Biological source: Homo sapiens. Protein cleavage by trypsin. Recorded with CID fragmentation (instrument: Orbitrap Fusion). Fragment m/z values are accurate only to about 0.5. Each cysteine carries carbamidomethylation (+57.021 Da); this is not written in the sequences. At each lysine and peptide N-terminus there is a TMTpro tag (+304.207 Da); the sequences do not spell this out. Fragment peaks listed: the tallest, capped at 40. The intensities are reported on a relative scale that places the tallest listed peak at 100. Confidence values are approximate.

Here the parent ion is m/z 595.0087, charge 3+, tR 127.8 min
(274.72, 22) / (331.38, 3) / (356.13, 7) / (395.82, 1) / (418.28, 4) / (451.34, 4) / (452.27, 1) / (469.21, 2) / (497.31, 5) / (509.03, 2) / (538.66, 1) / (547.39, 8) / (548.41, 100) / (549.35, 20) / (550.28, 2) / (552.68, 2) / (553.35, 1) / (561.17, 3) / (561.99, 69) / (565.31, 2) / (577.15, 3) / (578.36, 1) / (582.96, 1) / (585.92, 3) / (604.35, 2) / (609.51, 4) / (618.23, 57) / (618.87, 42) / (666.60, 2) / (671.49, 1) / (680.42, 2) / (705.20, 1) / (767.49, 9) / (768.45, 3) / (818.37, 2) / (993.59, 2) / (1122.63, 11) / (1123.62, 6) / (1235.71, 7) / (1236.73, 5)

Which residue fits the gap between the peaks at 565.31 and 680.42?
Difference 115.11, in line with aspartate (D) (residue mass 115.03).

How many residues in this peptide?
Residue count: 10.

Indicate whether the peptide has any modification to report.
No.

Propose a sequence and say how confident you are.
1. IFDSPEELPK: 99%

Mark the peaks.
274.72,y2 2+
331.38,y3 2+
418.28,b1
451.34,y1
452.27,y1 isotope
497.31,b6 2+
547.39,b2-H2O
548.41,y2
549.35,y2 isotope
561.99,b7 2+
565.31,b2
609.51,b8-H2O 2+
618.23,b8 2+
680.42,b3
767.49,b4
768.45,b4 isotope
993.59,b6
1122.63,b7
1123.62,b7 isotope
1235.71,b8
1236.73,b8 isotope

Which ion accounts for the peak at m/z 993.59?
Peak m/z 993.59 -> b6: the first 6 residues (IFDSPE), charge 1+.

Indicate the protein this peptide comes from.
Nuclear pore complex protein Nup214 (NUP214, P35658), residues 27 to 36.

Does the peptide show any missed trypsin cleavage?
No missed sites.

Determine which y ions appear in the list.
y1, y2 and y3.